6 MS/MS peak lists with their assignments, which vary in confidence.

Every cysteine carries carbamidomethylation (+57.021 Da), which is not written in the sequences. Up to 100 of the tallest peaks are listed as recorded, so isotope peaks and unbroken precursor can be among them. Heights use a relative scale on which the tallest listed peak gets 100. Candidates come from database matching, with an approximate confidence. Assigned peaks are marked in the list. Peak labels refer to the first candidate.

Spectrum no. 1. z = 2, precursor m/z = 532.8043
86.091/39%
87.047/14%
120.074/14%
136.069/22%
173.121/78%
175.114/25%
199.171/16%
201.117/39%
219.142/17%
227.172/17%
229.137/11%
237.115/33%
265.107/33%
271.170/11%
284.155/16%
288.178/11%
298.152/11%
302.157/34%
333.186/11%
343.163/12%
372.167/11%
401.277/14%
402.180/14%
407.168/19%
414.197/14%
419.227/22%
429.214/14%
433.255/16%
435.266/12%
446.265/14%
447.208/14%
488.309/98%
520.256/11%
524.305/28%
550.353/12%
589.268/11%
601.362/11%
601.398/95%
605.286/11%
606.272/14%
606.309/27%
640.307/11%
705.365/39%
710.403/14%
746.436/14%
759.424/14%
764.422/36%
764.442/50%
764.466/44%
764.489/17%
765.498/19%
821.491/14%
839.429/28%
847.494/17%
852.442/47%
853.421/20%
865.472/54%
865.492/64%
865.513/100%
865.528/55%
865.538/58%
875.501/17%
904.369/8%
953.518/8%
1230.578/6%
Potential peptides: unknown

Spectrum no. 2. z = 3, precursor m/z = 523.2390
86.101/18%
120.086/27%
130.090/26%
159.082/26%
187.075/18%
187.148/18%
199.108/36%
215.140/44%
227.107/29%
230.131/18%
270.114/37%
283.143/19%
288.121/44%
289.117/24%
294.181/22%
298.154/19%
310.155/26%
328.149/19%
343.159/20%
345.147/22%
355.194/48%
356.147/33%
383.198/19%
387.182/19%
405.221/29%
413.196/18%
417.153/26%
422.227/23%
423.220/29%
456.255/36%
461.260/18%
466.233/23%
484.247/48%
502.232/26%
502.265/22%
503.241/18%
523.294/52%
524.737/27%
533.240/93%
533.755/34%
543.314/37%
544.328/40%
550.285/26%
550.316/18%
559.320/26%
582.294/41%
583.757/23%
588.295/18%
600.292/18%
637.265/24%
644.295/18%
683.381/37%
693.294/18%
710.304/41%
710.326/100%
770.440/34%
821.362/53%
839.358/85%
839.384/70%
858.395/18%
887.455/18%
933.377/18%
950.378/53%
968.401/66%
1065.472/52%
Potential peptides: unidentified

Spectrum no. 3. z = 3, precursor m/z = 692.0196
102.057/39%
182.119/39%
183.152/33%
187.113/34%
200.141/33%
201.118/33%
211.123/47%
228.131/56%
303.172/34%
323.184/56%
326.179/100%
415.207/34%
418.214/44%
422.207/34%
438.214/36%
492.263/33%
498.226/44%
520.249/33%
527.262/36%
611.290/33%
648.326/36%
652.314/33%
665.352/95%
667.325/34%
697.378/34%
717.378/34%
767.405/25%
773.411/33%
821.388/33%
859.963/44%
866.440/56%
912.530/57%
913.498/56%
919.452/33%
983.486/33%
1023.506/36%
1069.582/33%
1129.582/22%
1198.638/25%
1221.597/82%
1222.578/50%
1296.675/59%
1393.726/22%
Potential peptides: unknown

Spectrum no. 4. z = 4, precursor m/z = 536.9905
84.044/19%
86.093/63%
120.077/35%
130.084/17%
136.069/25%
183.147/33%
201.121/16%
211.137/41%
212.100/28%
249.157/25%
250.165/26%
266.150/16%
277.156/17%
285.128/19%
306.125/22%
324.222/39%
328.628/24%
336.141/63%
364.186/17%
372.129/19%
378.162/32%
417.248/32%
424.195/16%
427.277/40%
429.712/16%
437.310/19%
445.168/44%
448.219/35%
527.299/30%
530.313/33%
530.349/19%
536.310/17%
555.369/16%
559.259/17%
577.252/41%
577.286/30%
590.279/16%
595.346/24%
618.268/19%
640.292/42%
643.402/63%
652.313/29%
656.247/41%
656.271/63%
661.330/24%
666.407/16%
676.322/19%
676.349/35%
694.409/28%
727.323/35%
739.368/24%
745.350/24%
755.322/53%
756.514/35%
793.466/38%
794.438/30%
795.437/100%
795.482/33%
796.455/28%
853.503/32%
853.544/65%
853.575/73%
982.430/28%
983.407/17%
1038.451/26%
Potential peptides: no confident match

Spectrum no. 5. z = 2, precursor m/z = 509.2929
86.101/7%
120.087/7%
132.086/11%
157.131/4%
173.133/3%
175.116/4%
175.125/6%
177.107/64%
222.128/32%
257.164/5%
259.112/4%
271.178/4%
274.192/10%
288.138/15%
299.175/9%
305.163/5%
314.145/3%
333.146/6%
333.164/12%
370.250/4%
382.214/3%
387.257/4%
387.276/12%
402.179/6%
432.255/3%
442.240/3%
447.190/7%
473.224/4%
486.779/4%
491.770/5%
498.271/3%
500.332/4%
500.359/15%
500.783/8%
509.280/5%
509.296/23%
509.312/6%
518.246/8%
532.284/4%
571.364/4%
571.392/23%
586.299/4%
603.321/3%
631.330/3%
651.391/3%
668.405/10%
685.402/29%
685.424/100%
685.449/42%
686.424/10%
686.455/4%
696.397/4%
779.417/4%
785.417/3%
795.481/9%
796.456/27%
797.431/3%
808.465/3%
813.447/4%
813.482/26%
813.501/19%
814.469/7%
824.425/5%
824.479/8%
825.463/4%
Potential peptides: unidentified

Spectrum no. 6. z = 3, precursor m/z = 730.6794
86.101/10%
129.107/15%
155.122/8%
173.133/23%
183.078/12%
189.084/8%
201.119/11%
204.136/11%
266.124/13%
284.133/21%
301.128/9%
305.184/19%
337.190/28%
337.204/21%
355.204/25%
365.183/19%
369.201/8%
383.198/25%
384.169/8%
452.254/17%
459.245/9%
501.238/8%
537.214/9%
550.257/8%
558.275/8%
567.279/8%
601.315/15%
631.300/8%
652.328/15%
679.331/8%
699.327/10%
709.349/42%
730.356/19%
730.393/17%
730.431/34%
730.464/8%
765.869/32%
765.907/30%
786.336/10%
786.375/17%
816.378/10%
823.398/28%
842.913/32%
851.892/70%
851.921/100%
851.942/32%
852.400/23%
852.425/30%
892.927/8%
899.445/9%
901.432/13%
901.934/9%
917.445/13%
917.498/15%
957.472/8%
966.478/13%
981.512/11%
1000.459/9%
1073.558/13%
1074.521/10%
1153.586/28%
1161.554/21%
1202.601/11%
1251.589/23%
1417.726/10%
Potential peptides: unidentified

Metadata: The sample was prepared from Homo sapiens. Digestion of the proteins employed trypsin. Analysis was carried out on TripleTOF 5600.